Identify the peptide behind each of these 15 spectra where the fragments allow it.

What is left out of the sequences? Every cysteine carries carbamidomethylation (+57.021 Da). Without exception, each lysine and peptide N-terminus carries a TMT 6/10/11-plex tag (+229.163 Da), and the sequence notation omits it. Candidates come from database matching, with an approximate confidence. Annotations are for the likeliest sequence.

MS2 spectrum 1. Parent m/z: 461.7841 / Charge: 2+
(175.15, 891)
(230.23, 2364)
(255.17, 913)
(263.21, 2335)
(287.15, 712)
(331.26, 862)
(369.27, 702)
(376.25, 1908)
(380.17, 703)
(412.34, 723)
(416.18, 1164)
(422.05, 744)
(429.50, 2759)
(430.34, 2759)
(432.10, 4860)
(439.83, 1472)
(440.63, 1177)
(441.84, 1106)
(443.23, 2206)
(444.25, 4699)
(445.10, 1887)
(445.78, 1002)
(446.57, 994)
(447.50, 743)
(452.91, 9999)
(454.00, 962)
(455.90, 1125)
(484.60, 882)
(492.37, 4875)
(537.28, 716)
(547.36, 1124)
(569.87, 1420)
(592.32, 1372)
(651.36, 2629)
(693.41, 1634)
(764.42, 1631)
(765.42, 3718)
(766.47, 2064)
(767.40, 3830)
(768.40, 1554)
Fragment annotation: no assignments
Matches: not identified

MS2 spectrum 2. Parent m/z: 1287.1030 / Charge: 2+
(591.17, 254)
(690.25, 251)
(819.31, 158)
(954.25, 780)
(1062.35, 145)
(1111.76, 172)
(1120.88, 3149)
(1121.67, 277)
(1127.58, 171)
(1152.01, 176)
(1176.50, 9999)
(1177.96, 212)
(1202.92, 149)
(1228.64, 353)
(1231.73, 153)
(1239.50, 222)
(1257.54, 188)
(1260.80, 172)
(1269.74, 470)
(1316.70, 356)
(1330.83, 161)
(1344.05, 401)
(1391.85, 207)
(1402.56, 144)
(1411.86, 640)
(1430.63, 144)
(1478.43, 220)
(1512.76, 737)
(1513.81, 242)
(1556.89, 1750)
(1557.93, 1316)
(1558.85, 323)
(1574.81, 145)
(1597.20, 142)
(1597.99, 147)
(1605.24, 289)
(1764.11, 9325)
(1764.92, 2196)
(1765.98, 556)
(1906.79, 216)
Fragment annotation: no assignments
Matches: unknown

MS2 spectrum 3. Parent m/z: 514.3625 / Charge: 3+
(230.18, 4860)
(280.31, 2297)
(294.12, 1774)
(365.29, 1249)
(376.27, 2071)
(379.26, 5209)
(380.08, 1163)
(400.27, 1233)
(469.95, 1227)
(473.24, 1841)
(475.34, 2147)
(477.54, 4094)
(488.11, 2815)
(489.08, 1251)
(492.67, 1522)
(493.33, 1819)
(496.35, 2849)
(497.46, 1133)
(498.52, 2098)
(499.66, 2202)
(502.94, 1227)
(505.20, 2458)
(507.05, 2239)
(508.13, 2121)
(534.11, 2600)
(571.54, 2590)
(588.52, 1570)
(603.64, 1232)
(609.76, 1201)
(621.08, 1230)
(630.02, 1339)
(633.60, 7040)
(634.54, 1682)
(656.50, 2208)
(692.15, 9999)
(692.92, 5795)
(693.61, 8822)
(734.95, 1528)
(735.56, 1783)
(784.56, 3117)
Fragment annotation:
| m/z | ion |
|---|---|
| 376.27 | y1 +K |
| 475.34 | y2 +V |
| 588.52 | y3 +L |
| 784.56 | y5 +PV |
| 571.54 | y6^2 +K |
| 621.08 | y7^2 +V |
| 400.27 | b2 +AV |
| 379.26 | b3^2 +K |
| 477.54 | b5^2 +PV |
| 534.11 | b6^2 +L |
Matches:
1. AVKPVLVK (moderate)

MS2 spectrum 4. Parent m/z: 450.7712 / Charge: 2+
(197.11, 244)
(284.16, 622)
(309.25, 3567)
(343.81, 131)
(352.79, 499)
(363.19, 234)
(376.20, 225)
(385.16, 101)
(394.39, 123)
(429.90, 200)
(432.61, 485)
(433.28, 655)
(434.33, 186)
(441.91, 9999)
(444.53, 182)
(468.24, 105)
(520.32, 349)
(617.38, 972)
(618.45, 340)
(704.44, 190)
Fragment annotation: no assignments
Matches: no peptide assigned

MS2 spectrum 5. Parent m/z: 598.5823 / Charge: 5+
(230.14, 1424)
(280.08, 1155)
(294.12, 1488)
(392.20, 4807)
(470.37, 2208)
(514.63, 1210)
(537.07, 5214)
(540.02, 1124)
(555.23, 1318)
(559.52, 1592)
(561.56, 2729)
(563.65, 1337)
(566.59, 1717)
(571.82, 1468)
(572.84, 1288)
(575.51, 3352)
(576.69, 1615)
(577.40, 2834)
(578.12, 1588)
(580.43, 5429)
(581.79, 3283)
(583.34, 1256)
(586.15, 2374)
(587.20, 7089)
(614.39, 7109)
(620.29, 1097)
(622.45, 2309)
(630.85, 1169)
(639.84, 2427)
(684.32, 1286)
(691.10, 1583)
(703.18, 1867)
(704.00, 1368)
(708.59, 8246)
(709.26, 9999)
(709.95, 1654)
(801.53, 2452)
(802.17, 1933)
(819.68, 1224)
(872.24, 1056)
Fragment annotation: no assignments
Matches: no peptide assigned

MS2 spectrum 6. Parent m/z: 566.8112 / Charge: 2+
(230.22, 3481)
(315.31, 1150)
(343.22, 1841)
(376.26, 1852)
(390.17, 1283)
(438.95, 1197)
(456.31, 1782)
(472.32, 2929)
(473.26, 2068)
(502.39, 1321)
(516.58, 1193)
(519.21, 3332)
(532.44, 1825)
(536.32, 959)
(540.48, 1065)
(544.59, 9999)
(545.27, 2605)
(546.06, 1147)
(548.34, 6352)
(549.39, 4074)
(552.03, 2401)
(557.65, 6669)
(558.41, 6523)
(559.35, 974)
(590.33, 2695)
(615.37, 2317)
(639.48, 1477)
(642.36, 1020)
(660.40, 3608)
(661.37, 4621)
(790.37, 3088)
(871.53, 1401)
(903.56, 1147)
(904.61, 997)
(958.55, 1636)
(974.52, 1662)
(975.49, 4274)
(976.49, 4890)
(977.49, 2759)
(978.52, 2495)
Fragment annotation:
| m/z | ion |
|---|---|
| 376.26 | y3 +NSR |
| 473.26 | y4 +P |
| 661.37 | y6 +ST |
| 790.37 | y7 +E |
| 343.22 | b1 +L |
| 472.32 | b2 +E |
| 559.35 | b3 +S |
| 660.40 | b4 +T |
| 871.53 | b6 +PN |
| 958.55 | b7 +S |
| 642.36 | b4-H2O |
| 315.31 | a1 |
| 557.65 | parent-H2O^2 |
Matches:
1. LESTPNSR (high)
Formula: C44[13C]4H82N13[15N]O17
Mass error: -0.7 ppm
Share of listed intensity explained: 30%
Order taken from the database: none

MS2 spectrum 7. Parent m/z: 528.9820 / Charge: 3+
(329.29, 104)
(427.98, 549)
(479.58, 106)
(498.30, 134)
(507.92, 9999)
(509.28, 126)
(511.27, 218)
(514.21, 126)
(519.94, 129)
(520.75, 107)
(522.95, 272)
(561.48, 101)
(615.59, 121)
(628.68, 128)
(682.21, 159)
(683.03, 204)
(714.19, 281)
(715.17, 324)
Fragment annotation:
| m/z | ion |
|---|---|
| 427.98 | b4^2 |
| 522.95 | parent-H2O^3 |
Matches:
1. VAPKPPQM[Oxidation]SR (very low)

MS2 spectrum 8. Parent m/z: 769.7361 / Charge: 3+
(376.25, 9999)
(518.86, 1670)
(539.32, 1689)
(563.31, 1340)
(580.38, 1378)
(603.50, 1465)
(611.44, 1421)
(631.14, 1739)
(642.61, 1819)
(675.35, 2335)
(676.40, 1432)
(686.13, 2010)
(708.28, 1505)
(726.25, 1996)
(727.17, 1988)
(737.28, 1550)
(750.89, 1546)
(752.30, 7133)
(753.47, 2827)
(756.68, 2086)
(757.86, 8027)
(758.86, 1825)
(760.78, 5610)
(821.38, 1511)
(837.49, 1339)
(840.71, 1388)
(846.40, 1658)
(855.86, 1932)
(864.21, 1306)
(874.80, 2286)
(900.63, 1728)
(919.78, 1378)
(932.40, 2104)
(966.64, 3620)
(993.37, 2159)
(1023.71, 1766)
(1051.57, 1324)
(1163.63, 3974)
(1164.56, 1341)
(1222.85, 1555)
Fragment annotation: no assignments
Matches: unidentified

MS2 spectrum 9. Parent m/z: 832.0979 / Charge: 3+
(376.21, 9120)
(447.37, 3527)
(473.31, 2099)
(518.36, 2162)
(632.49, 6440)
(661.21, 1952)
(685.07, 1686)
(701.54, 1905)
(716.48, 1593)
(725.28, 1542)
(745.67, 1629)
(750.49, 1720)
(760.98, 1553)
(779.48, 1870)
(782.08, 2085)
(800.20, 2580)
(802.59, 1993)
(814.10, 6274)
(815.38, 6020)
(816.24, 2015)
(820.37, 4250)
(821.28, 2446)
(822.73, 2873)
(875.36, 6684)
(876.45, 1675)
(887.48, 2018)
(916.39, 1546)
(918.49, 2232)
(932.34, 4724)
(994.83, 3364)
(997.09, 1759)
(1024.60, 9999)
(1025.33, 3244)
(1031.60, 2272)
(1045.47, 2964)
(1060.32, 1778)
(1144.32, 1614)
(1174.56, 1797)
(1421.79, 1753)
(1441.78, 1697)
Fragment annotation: no assignments
Matches: none found

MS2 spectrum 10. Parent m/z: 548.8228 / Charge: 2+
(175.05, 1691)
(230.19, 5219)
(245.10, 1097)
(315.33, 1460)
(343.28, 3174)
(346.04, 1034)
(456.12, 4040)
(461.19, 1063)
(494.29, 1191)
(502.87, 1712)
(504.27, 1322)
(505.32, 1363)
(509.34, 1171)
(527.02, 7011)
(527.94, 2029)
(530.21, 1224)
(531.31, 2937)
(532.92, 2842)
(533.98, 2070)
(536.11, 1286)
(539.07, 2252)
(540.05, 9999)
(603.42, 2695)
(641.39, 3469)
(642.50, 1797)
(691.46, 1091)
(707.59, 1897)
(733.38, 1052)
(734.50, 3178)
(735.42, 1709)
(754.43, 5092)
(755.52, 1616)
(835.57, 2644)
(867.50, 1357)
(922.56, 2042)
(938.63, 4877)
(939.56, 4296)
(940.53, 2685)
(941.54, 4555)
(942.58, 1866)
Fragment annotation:
| m/z | ion |
|---|---|
| 175.05 | y1 +R |
| 494.29 | y4 +MTS |
| 641.39 | y5 +F |
| 754.43 | y6 +L |
| 343.28 | b1 +L |
| 603.42 | b3 +LF |
| 734.50 | b4 +M |
| 835.57 | b5 +T |
| 922.56 | b6 +S |
| 245.10 | y2-NH3 |
| 315.33 | a1 |
| 540.05 | parent-H2O^2 |
| 642.50 | y5+i |
| 735.42 | b4+i |
| 755.52 | y6+i |
Matches:
1. LLFMTSR (high)
Formula: C47[13C]4H86N11[15N]O12S
Mass error: -0.3 ppm
Share of listed intensity explained: 41%
Order taken from the database: none

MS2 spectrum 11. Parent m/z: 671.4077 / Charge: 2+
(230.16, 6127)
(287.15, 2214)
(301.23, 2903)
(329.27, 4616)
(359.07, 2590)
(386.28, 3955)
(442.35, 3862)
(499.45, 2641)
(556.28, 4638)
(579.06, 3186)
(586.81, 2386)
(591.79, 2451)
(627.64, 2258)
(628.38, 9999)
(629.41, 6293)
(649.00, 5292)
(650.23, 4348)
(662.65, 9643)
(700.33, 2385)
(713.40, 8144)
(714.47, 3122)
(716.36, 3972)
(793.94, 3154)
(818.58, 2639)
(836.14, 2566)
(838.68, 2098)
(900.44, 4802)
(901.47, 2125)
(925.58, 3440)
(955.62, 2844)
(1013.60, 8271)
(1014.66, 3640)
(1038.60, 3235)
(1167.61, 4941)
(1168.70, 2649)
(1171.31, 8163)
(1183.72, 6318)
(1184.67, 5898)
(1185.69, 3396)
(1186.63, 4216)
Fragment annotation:
| m/z | ion |
|---|---|
| 900.44 | y8 |
| 1013.60 | y9 +L |
| 329.27 | b1 +V |
| 442.35 | b2 +L |
| 556.28 | b3 +N |
| 925.58 | b7 |
| 1038.60 | b8 +L |
| 1167.61 | b9 +E |
| 287.15 | y2-NH3 |
| 301.23 | a1 |
| 662.65 | parent-H2O^2 |
| 901.47 | y8+i |
| 1014.66 | y9+i |
| 1168.70 | b9+i |
Matches:
1. VLNLGQALER (moderate)

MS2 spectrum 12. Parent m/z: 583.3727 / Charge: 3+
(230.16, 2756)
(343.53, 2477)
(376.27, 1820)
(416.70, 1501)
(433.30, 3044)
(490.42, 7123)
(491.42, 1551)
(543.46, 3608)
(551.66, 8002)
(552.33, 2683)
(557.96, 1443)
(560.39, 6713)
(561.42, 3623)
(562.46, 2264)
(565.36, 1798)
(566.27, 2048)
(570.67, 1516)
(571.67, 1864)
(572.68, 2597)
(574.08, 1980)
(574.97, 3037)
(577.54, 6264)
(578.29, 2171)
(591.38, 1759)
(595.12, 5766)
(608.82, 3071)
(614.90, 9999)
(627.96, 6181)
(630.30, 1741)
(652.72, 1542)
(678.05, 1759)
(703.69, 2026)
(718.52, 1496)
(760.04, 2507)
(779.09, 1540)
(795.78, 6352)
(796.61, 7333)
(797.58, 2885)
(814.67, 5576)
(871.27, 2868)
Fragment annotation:
| m/z | ion |
|---|---|
| 376.27 | y1 +K |
| 560.39 | y3 +PS |
| 630.30 | y7^2 |
| 703.69 | y8^2 +F |
| 490.42 | b2 +LF |
| 718.52 | b4 +NN |
| 416.70 | b5^2 +L |
| 595.12 | b6^2 +K |
| 678.05 | b8-H2O^2 |
| 577.54 | parent-H2O^3 |
| 491.42 | b2+i |
Matches:
1. LFNNLKPSK (high)
Formula: C73[13C]12H141N16[15N]3O19
Mass error: -0.1 ppm
Share of listed intensity explained: 28%
Order taken from the database: P7-S8

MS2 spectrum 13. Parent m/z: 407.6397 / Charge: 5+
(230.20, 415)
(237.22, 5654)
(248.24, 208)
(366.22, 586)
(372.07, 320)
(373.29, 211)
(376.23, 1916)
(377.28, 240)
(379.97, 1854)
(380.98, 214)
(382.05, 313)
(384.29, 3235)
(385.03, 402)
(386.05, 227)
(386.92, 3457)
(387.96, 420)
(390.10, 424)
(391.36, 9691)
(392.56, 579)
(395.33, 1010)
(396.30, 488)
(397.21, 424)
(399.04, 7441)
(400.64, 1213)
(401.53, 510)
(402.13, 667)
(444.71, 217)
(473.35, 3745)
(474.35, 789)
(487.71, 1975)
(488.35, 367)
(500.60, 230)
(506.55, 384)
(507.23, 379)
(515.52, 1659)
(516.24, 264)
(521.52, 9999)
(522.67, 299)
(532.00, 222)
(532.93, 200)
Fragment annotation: no assignments
Matches: unknown

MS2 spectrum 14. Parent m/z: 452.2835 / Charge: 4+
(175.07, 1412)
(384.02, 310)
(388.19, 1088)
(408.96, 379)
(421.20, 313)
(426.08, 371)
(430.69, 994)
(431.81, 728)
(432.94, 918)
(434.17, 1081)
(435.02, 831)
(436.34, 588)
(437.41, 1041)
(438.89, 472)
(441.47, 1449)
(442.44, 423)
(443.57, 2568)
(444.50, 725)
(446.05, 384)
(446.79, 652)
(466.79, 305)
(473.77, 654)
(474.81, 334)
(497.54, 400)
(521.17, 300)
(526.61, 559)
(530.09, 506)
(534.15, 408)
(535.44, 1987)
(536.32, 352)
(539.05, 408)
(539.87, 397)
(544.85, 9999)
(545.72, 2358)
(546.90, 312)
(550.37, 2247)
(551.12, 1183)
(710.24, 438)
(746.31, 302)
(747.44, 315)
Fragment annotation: no assignments
Matches: no reliable match

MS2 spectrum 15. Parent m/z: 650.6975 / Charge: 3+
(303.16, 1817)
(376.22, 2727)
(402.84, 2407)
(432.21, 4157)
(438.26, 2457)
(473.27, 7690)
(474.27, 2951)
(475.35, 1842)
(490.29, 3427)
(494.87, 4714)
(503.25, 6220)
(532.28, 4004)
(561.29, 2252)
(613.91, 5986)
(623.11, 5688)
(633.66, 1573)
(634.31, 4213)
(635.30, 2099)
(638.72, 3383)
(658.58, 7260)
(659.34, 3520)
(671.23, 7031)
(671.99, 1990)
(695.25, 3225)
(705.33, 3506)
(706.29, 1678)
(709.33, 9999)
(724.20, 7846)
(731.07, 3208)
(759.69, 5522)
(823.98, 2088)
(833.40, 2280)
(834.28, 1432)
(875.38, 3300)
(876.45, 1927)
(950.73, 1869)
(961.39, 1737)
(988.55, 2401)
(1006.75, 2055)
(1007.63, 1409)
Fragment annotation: no assignments
Matches: no reliable match

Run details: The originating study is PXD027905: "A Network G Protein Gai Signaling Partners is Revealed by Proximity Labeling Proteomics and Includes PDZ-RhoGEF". The sample was prepared from Homo sapiens. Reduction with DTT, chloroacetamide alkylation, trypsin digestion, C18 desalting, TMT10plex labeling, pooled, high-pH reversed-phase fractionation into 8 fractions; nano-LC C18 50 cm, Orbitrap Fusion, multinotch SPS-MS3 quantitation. The peptides come from proteins digested with trypsin. Note that the data were acquired on Orbitrap Fusion with CID fragmentation. Expect fragment mass errors of up to 0.5 m/z.